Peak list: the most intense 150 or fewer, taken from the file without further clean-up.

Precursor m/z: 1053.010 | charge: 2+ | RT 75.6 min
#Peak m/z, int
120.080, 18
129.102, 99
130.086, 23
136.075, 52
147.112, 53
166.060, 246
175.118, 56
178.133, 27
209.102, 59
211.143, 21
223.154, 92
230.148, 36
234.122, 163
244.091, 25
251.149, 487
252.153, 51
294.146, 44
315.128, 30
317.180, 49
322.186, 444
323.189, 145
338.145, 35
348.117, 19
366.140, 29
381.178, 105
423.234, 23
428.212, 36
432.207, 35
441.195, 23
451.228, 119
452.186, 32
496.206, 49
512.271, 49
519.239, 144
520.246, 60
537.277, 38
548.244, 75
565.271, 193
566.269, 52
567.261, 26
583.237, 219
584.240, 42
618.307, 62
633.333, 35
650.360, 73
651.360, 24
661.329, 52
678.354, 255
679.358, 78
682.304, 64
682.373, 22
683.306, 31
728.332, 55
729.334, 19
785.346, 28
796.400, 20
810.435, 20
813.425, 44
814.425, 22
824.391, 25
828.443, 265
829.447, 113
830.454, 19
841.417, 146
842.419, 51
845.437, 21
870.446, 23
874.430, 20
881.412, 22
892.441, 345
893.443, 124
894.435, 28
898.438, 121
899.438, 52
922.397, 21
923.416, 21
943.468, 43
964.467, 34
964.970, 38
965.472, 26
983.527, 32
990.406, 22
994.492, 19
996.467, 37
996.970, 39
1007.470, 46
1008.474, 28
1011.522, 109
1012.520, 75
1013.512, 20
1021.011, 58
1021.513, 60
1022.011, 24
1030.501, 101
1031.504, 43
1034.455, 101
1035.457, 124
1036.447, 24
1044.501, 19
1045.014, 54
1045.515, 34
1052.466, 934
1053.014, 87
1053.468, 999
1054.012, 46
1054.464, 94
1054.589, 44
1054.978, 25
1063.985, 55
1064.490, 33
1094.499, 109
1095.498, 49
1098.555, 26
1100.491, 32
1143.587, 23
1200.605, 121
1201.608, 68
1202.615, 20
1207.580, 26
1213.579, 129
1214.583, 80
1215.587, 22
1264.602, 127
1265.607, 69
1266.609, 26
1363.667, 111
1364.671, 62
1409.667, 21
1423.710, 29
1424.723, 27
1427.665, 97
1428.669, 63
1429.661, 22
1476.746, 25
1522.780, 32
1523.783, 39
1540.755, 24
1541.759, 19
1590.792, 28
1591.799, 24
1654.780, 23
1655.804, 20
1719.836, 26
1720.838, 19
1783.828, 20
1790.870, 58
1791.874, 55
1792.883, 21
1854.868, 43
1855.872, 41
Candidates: {"IHAENLYGISDPLVSDSM[+15.9949]K": 0.99}
Mods: oxidation on M18 | Explained intensity: 69% | Cleavages seen: 17 of 18 | Measured neutral mass: 2104.005 Da
What each peak is:
y1-H2O: 129.10
y1-NH3: 130.09
immonium Y: 136.08
y1: 147.11
int. HA: 209.10
int. PL: 211.14
a2: 223.15
y2-CH4SO: 230.15
int. EN: 244.09
b2: 251.15
b2 M+1: 252.15
y2: 294.15
int. AEN: 315.13
y3-CH4SO: 317.18
b3: 322.19
b3 M+1: 323.19
int. HAE: 338.15
y3: 381.18
a4: 423.23
int. AENL: 428.21
y4-CH4SO: 432.21
b4: 451.23
int. HAEN: 452.19
y4: 496.21
int. PLVSD: 512.27
y5-CH4SO: 519.24
y5-CH4SO M+1: 520.25
a5: 537.28
b5-NH3: 548.24
b5: 565.27
b5 M+1: 566.27
y5: 583.24
y5 M+1: 584.24
y6-CH4SO: 618.31
a6: 650.36
a6 M+1: 651.36
b6-NH3: 661.33
b6: 678.35
b6 M+1: 679.36
y6: 682.30
y6 M+1: 683.31
b15-H2O++: 796.40
a7: 813.43
a7 M+1: 814.43
b7-NH3: 824.39
y8-CH4SO: 828.44
y8-CH4SO M+1: 829.45
y8-CH4SO M+2: 830.45
b7: 841.42
b7 M+1: 842.42
a8: 870.45
y8-H2O: 874.43
b8-NH3: 881.41
y8: 892.44
y8 M+1: 893.44
b8: 898.44
b8 M+1: 899.44
y9-CH4SO: 943.47
y18-CH4SO++: 964.47
y18-CH4SO++ M+1: 964.97
y18-CH4SO++ M+2: 965.47
a9: 983.53
b9-NH3: 994.49
y18++: 996.47
y18++ M+1: 996.97
y9: 1007.47
y9 M+1: 1008.47
b9: 1011.52
b9 M+1: 1012.52
parent-CH4SO++: 1021.01
parent-CH4SO++ M+1: 1021.51
parent-CH4SO++ M+2: 1022.01
y10-CH4SO: 1030.50
y10-CH4SO M+1: 1031.50
parent-NH3++: 1044.50
parent++: 1053.01
y10: 1094.50
y10 M+1: 1095.50
b10: 1098.56
y11-CH4SO: 1143.59
y12-CH4SO: 1200.61
y12-CH4SO M+1: 1201.61
y12-CH4SO M+2: 1202.62
y11: 1207.58
b11: 1213.58
b11 M+1: 1214.58
b11 M+2: 1215.59
y12: 1264.60
y12 M+1: 1265.61
y12 M+2: 1266.61
y13-CH4SO: 1363.67
y13-CH4SO M+1: 1364.67
y13-H2O: 1409.67
b13: 1423.71
b13 M+1: 1424.72
y13: 1427.67
y13 M+1: 1428.67
y13 M+2: 1429.66
y14-CH4SO: 1476.75
b14: 1522.78
b14 M+1: 1523.78
y14: 1540.76
y14 M+1: 1541.76
y15-CH4SO: 1590.79
y15-CH4SO M+1: 1591.80
y15: 1654.78
y16-CH4SO: 1719.84
y16-CH4SO M+1: 1720.84
y16: 1783.83
y17-CH4SO: 1790.87
y17-CH4SO M+1: 1791.87
y17-CH4SO M+2: 1792.88
y17: 1854.87
y17 M+1: 1855.87

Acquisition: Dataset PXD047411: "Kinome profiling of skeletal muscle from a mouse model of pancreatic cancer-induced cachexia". The sample was taken from Mus musculus. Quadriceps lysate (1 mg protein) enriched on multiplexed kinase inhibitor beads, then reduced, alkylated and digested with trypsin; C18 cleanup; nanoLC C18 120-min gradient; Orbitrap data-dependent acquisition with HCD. Recorded for this sample: strain: C57BL/6J; material: quadriceps muscle; extract: multiplexed kinase inhibitor bead enrichment. The proteins underwent trypsin digestion. Spectra were recorded on Q Exactive HF using HCD fragmentation.